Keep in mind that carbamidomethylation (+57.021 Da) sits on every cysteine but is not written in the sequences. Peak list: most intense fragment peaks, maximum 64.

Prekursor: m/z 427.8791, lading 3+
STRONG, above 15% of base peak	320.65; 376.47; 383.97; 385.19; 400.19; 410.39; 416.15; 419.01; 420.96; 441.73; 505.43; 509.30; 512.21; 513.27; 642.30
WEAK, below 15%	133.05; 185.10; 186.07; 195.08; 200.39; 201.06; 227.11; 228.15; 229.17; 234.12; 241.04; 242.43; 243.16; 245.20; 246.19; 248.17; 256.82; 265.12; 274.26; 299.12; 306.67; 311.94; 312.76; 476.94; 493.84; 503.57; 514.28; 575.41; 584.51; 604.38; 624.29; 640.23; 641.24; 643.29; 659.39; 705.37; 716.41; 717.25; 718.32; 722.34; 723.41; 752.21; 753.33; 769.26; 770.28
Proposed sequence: CR[Label:13C(6)15N(4)]GQQEITNR[Label:13C(6)15N(4)]
P(correct): 0.99
Other contenders: none found
Molecular formula: C36[13C]12H84N12[15N]8O18S | Theoretical neutral mass: 1280.6159 Da | Mass error: -0.3 ppm | Cleavages seen: 4 of 9 | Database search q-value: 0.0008 | Protein: Interferon-induced GTP-binding protein Mx2 (MX2, P20592) | Location: 327-336 | Organism: Homo sapiens
Explained peaks: a(1) at 133.05 | b(4)++ at 256.82 | b(5)++ at 320.65 | b(6)++ at 385.19 | y(3) at 400.19 | b(7)++ at 441.73 | b(4) at 512.21 | y(4) at 513.27 | y(4) isotope at 514.28 | y(5)-H2O at 624.29 | b(5) at 640.23 | y(5) at 642.30 | y(5) isotope at 643.29 | b(6) at 769.26

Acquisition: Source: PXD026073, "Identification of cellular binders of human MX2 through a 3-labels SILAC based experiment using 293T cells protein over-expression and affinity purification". Organism(s): Homo sapiens. The study searches for cellular proteins that bind the interferon-induced antiviral protein MX2 in human 293T cells. Tagged MX2, MX1, the MX2 R11-13A mutant, GFP or GFP fused to the MX2 amino-terminal domain, or empty vector were over-expressed in cells labelled by 3-plex SILAC, affinity purified, pooled and compared by binding protein ratios. Sample details: strain: 293T; material: cell lysate; extract: streptavidin affinity purification. Cleavage enzyme: trypsin. The instrument used was LTQ Orbitrap Velos. MS2 resolution: low (0.5 m/z tolerance).